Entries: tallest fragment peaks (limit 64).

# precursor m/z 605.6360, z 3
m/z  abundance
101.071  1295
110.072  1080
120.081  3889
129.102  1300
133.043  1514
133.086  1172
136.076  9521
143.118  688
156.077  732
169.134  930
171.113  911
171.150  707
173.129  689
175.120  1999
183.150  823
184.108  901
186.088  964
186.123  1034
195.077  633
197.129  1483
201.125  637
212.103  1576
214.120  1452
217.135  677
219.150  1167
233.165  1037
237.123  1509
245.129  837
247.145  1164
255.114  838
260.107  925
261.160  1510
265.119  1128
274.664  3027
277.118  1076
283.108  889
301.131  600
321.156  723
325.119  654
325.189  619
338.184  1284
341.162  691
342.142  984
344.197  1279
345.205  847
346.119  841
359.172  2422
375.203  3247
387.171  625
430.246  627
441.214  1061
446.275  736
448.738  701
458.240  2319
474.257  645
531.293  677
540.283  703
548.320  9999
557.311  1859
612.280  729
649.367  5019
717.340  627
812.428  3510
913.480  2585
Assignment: NPFVVC[+57.0215]GQTYTPIYR
Assignment confidence: very strong
Alternative assignments: none close
Chemical formula: C83H123N21O23S
Theoretical neutral mass: 1813.8821 Da
Precursor error: +2.2 ppm
Bonds covered: 11 of 14
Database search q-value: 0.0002
Neutral mass: 1813.886 Da
Order not shown by the fragments: N1-P2, G7-Q8, P12-I13
Peak annotations:
y4: 548.32
imm. Y: 136.08
y5: 649.37
imm. F: 120.08
y6: 812.43
y4++: 274.66
y7: 913.48
b3: 359.17
b4: 458.24
y1: 175.12
b5: 557.31
b2: 212.10
imm. C(cam): 133.04
internal TY-CO: 237.12
imm. Q: 101.07
y2: 338.18
internal PFV: 344.20
internal FV-CO: 219.15
internal FV: 247.15
internal TY: 265.12
b4-NH3: 441.21
b3-NH3: 342.14
internal GQ: 186.09
internal VC[+57.0215]: 260.11
a2: 184.11
internal C[+57.0215]GQ: 346.12
internal PF: 245.13
y2-NH3: 321.16
b5-NH3: 540.28
b3-H2O: 341.16
internal PF-CO: 217.14
y4-NH3: 531.29
b2-NH3: 195.08
a4: 430.25
b6: 717.34
y5++: 325.19

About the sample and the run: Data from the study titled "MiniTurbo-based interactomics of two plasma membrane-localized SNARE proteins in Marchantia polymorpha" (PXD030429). Source species: Marchantia polymorpha. Digestion of the proteins employed trypsin. Instrument: Q Exactive, HCD.